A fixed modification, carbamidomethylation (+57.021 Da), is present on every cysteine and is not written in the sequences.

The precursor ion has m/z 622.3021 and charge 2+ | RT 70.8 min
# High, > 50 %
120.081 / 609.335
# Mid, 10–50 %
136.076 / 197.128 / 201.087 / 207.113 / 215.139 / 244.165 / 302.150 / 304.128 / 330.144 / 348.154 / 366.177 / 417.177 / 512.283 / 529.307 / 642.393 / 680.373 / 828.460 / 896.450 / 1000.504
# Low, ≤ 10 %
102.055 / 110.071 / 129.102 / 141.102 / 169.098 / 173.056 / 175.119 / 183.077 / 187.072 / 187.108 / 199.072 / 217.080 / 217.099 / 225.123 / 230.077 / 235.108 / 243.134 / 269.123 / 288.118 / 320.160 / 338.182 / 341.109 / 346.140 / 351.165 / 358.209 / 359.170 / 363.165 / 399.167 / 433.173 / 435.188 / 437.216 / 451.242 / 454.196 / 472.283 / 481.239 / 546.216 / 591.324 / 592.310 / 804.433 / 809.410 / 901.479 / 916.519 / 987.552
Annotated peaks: 244.165 = y2, 358.209 = y3, 512.283 = y5, 609.335 = y6, 680.373 = y7, 809.410 = y8, 896.450 = y9, 201.087 = b2, 348.154 = b3, 435.188 = b4, 129.102 = y1-H2O, 592.310 = y6-NH3, 183.077 = b2-H2O, 330.144 = b3-H2O, 417.177 = b4-H2O, 546.216 = b5-H2O, 320.160 = a3, 141.102 = internal AP-CO, 169.098 = internal AP, 207.113 = internal SF-CO, 217.099 = internal SF-H2O, 235.108 = internal SF, 269.123 = internal PGN, 288.118 = internal SEA, 366.177 = internal PPGN, 102.055 = Imm-E, 120.081 = Imm-F
Call: [Acetyl]-ASFSEAPPGNPK, probability 99%
Mods: acetylation on the N-terminus; Theoretical neutral mass: 1242.5881 Da; Precursor error: +1.3 ppm; Observed mass: 1242.590 Da

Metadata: Proteins were digested with trypsin. Spectra from Q Exactive.